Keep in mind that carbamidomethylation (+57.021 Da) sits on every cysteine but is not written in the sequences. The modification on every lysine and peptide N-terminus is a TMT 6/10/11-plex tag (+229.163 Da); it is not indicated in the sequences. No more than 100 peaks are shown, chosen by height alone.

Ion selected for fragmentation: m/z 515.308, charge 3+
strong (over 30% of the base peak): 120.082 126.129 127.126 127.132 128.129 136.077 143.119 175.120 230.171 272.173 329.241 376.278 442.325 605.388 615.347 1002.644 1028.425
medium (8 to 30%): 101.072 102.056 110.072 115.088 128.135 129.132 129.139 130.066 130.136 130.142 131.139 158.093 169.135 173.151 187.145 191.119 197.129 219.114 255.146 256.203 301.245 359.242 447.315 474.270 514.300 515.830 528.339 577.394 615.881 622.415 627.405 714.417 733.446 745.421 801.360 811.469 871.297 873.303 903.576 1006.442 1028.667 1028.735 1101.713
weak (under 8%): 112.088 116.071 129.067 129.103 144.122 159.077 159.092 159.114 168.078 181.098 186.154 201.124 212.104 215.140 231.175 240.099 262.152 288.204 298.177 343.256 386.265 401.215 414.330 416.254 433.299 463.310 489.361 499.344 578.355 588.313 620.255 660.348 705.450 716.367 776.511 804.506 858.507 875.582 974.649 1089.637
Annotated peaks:
imm Q 101.072
imm E 102.056
imm R-NH3 112.088
reporter ion 126.129
reporter ion 127.126
reporter ion 127.132
reporter ion 128.129
reporter ion 128.135
reporter ion 129.132
reporter ion 129.139
reporter ion 130.136
reporter ion 130.142
reporter ion 131.139
imm Y 136.077
y1-NH3 158.093
y1 175.120
whole tag 230.171
whole tag 13C 231.175
y2-NH3 255.146
y2 272.173
internal-PVT 298.177
a1 301.245
b1 329.241
y3 401.215
a2 414.330
b2 442.325
a3 577.394
b3 605.388
y5 615.347
a4 705.450
y6 714.417
b4 733.446
y7 811.469
Matches: {"VIYQPVTIEPR": 0.99}
PTMs: only the fixed ones | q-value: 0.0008

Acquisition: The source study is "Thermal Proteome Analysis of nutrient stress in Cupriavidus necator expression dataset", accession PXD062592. Sample origin: Cupriavidus necator H16. The sample: strain: H16; material: cells. Cleaved with trypsin. Measured on Q Exactive. Fragments with a clear isotope pattern were recalculated as singly charged ions.